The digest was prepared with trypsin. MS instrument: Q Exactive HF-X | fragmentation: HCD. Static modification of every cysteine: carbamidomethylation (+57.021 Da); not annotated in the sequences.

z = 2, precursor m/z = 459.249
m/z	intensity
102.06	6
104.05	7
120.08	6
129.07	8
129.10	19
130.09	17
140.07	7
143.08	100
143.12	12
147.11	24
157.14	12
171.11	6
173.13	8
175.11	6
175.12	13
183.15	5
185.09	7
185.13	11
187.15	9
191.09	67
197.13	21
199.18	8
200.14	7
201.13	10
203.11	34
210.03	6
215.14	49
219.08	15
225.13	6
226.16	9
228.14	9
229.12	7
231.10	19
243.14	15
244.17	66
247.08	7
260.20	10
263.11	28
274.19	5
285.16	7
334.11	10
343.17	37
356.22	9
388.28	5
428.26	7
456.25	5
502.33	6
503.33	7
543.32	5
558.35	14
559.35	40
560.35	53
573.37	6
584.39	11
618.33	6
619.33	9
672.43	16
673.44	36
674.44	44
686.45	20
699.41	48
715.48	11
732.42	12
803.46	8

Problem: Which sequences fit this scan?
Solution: {"SMDLNIPK": "probable, 90%"}

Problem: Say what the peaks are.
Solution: y(1)+ at 147.11 | y(2)+ at 244.17 | y(5)+ at 584.39 | y(6)+ at 699.41 | b(2)+ at 219.08 | b(3)+ at 334.11 | y(1)-H2O+ at 129.10 | y(1)-NH3+ at 130.09 | y(2)-H2O+ at 226.16 | a(2)+ at 191.09 | int. DLN at 343.17 | int. DLNI at 456.25 | Imm-M at 104.05

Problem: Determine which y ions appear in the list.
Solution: y1, y2, y5 and y6.

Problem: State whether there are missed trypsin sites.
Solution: The peptide contains none.